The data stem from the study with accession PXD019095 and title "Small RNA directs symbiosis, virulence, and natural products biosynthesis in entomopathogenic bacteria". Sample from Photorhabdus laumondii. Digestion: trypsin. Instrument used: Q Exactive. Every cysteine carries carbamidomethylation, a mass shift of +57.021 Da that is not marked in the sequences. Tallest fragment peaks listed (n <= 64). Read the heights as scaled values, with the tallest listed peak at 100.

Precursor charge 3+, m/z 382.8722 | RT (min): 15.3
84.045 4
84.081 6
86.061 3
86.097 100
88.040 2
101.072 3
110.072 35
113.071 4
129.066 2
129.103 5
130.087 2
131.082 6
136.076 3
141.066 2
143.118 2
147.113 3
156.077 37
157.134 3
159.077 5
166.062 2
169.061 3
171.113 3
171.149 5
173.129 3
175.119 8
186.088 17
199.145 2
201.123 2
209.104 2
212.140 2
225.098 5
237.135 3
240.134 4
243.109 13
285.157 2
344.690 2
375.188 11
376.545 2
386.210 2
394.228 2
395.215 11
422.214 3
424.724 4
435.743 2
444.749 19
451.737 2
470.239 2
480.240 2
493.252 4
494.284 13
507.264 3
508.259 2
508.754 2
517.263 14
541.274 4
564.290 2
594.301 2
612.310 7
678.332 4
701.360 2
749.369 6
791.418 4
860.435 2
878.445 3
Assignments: {"y1": 156.08, "y2": 243.11, "y4": 470.24, "y5": 541.27, "y6": 612.31, "y7": 749.37, "y7++": 375.19, "y8++": 424.72, "y10++": 517.26, "b2": 171.11, "b8": 791.42, "y2-H2O": 225.10, "y6-H2O": 594.30, "y9-NH3++": 480.24, "y10-H2O++": 508.26, "y10-NH3++": 508.75, "a2": 143.12, "internal IS-CO": 173.13, "internal GQ": 186.09, "internal IS": 201.12, "internal HA": 209.10, "internal VH": 237.14, "internal GQV": 285.16, "internal ANIS": 386.21, "internal GQVH": 422.21, "imm Q-NH3": 84.05, "imm L/I": 86.10, "imm Q": 101.07, "imm H": 110.07}
Suggested sequence: IGQVHAANISH
Reliability: confident
Runners-up: none close
Molecular formula: C49H79N17O15 | Calculated mass: 1145.5942 Da | Mass error: +0.5 ppm | Share of listed intensity explained: 68% | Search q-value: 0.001 | Protein match: Inositol 2-dehydrogenase (iolG, A0A6L9JH77) | Organism: Photorhabdus laumondii | Neutral mass: 1145.595 Da | Specificity: one end was not made by the enzyme | Order taken from the database: none